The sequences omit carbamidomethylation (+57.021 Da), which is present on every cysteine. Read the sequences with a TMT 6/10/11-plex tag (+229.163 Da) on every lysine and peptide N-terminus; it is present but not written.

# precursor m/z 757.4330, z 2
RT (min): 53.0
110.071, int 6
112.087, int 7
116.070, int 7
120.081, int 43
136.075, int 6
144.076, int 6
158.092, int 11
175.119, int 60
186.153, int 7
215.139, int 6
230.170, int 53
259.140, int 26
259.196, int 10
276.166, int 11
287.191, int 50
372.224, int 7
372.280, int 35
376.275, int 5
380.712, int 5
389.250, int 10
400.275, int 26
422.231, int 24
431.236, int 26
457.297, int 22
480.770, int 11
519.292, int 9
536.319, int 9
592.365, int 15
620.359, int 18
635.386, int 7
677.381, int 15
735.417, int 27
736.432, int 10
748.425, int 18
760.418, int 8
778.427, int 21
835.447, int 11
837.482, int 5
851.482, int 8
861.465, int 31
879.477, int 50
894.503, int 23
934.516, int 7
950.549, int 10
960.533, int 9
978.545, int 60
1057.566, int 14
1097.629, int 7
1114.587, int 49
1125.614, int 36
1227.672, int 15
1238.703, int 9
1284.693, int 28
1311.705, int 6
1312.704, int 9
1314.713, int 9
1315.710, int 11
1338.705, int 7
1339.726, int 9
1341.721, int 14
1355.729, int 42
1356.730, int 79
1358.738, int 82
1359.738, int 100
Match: GIGYGTTVFITR
Est. probability: 99%
Mods: only the fixed ones; Monoisotopic mass: 1512.8503 Da; Precursor error: +0.7 ppm; Share of listed intensity explained: 60%; Bond coverage: 11 of 11; Protein: Meprin A subunit beta (Mep1b, Q61847); Residues the ladder does not order: none
Peak assignments: immonium R-NH3 112.087, immonium F 120.081, immonium Y 136.075, y1-NH3 158.092, y1 175.119, int(IT) 215.139, intact tag 230.170, y2-NH3 259.140, a1 259.196, y2 276.166, b1 287.191, y3-NH3 372.224, a2 372.280, y3 389.250, b2 400.275, b3 457.297, y4-NH3 519.292, y4 536.319, a4 592.365, b4 620.359, y5 635.386, b5 677.381, y6 736.432, prec-H2O²⁺ 748.425, b6-H2O 760.418, b6 778.427, y7 837.482, a7 851.482, b7-H2O 861.465, b7 879.477, y8 894.503, a8 950.549, b8-H2O 960.533, b8 978.545, y9 1057.566, y10 1114.587, b9 1125.614, y11 1227.672, b10 1238.703

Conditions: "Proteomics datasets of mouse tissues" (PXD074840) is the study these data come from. This one is from Mus musculus. Experimental condition: strain: C57BL/6N; sex: male and female mixed in TMT set. Cleavage enzyme: trypsin. The mass spectrometer used was Orbitrap Exploris 240, with HCD as the fragmentation method.